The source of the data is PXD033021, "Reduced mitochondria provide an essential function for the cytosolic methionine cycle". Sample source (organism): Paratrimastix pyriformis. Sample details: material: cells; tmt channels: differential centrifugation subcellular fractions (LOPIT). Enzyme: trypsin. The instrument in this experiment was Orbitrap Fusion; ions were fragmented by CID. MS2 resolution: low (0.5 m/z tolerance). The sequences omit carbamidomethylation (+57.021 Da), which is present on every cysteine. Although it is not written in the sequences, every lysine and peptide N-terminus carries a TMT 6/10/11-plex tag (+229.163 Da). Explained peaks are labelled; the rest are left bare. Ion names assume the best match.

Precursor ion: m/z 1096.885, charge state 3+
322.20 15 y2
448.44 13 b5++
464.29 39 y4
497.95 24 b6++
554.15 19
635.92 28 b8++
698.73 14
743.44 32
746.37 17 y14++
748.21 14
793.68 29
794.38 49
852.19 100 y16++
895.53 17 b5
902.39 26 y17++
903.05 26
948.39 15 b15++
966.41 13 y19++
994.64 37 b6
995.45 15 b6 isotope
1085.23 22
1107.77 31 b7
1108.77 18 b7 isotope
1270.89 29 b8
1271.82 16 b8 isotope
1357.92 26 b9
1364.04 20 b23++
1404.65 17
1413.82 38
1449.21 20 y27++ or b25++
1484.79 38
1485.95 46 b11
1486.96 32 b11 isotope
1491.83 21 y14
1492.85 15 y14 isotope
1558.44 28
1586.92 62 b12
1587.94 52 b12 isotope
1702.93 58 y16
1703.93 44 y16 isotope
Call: YNIQFVLYSGATPNPTDTEADQAVAAFR (confidence 0.90)
Monoisotopic mass: 3287.6302 Da
Cleavages seen: 12 of 27
Source protein: Long-chain primary alcohol dehydrogenase AdhA (PAPYR_3614, A0ABQ8UM26)
Residues: 84-111
Protein's organism: Paratrimastix pyriformis